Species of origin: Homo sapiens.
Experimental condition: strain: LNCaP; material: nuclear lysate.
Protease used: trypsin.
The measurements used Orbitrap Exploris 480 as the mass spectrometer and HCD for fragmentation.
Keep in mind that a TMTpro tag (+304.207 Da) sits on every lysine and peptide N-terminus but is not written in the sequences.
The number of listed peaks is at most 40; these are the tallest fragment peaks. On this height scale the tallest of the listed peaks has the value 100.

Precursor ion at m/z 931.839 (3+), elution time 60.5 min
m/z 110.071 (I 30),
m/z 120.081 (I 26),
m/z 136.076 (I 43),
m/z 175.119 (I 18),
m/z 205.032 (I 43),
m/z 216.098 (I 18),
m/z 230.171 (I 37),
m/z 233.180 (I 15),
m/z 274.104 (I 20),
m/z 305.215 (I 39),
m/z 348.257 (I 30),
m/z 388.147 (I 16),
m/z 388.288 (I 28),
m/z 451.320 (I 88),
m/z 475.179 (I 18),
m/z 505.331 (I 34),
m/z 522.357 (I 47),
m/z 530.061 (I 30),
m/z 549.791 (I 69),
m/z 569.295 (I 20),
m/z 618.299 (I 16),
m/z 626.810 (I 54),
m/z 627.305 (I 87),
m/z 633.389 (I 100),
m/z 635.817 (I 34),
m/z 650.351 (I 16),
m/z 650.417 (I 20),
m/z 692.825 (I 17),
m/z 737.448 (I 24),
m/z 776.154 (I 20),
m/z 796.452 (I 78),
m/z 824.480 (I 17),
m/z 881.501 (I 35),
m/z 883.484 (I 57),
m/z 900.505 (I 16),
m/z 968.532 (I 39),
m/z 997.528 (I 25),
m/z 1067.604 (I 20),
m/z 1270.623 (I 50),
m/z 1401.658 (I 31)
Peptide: SLQYSNTGDMILVVSGSSQAK (confidence 0.99)
PTMs: only the fixed ones | Calculated monoisotopic mass: 2792.4875 Da | Cleavages seen: 15 of 20 | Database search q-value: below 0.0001 | Organism: Homo sapiens | Neutral mass: 2792.495 Da | Order taken from the database: S1-L2, T7-D9, I11-V13
Fragment assignments: y1 451.320, y2 522.357, y3 650.417, y4 737.448, y5 824.480, y6 881.501, y7 968.532, y8 1067.604, b2 505.331, b3 633.389, b4 796.452, b5 883.484, b6 997.528, b9 1270.623, b10 1401.658, int. NT 216.098, int. TGD 274.104, int. NTGD 388.147, Y immonium 136.076, cleaved tag 305.215